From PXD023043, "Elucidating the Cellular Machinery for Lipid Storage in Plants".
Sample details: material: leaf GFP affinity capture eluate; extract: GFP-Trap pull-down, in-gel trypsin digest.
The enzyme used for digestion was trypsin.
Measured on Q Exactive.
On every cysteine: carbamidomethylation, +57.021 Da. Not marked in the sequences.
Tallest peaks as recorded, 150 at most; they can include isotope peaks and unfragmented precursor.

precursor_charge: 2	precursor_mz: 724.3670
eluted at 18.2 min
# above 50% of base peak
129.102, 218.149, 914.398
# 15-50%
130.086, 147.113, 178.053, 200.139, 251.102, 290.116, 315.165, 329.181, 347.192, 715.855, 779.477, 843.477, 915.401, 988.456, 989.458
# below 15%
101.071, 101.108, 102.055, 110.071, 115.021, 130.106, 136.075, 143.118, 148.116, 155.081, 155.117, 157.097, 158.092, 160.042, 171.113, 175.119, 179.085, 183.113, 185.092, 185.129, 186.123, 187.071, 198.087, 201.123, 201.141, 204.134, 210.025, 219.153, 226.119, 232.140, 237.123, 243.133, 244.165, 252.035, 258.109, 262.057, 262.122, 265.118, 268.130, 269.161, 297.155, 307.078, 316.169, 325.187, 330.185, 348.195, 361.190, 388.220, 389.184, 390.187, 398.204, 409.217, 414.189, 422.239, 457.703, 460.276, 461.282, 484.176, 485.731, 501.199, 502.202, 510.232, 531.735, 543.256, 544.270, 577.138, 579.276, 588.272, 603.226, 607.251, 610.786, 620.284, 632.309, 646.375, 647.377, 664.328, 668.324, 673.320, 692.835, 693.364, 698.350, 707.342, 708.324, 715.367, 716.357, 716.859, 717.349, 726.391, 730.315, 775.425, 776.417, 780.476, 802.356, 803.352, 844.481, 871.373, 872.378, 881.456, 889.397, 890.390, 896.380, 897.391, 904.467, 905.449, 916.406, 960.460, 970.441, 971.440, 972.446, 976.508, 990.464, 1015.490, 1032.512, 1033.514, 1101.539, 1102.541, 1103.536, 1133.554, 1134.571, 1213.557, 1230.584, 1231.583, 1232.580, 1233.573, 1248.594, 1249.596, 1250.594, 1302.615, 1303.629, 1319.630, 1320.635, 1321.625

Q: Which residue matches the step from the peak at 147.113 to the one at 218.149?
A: Delta = 71.036; match: alanine (A) (residue mass 71.037).

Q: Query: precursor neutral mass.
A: Evaluating 2 × (m/z − 1.00728) gives 1446.719 Da.

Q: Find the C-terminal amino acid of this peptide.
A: It is lysine (K).

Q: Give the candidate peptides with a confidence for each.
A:
#1 KADTQEESVIEAK - secure

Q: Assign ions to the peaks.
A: 101.07 -> imm Q, 101.11 -> a(1), 102.06 -> imm E, 129.10 -> y(1)-H2O, 130.09 -> y(1)-NH3, 130.11 -> y(1)-H2O iso1, 147.11 -> y(1), 148.12 -> y(1) iso1, 183.11 -> b(2)-NH3, 200.14 -> b(2), 201.12 -> y(2)-NH3, 201.14 -> b(2) iso1, 218.15 -> y(2), 219.15 -> y(2) iso1, 297.16 -> b(3)-H2O, 315.17 -> b(3), 316.17 -> b(3) iso1, 329.18 -> y(3)-H2O, 330.19 -> y(3)-H2O iso1, 347.19 -> y(3), 348.20 -> y(3) iso1, 398.20 -> b(4)-H2O, 460.28 -> y(4), 461.28 -> y(4) iso1, 485.73 -> b(9)-H2O²⁺, 544.27 -> b(5), 646.38 -> y(6), 647.38 -> y(6) iso1, 673.32 -> b(6), 715.37 -> prec-H2O²⁺, 715.86 -> prec-NH3²⁺, 716.36 -> prec-NH3²⁺ iso1, 716.86 -> prec-NH3²⁺ iso2, 775.43 -> y(7), 802.36 -> b(7), 803.35 -> b(7) iso1, 871.37 -> b(8)-H2O, 872.38 -> b(8)-H2O iso1, 904.47 -> y(8), 960.46 -> a(9), 970.44 -> b(9)-H2O, 971.44 -> b(9)-H2O iso1, 972.45 -> b(9)-H2O iso2, 988.46 -> b(9), 989.46 -> b(9) iso1, 990.46 -> b(9) iso2, 1015.49 -> y(9)-NH3, 1032.51 -> y(9), 1033.51 -> y(9) iso1, 1101.54 -> b(10), 1102.54 -> b(10) iso1, 1103.54 -> b(10) iso2, 1213.56 -> b(11)-NH3, 1230.58 -> b(11), 1248.59 -> y(11), 1249.60 -> y(11) iso1, 1250.59 -> y(11) iso2, 1302.62 -> y(12)-NH3, 1319.63 -> y(12), 1320.64 -> y(12) iso1

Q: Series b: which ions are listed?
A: b2, b3, b5, b6, b7, b9, b10 and b11.

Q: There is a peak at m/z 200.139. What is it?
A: m/z 200.139 is identified as b(2), representing the first 2 residues (KA), charge 1+.

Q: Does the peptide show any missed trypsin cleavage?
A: Uncut after K1; total 1.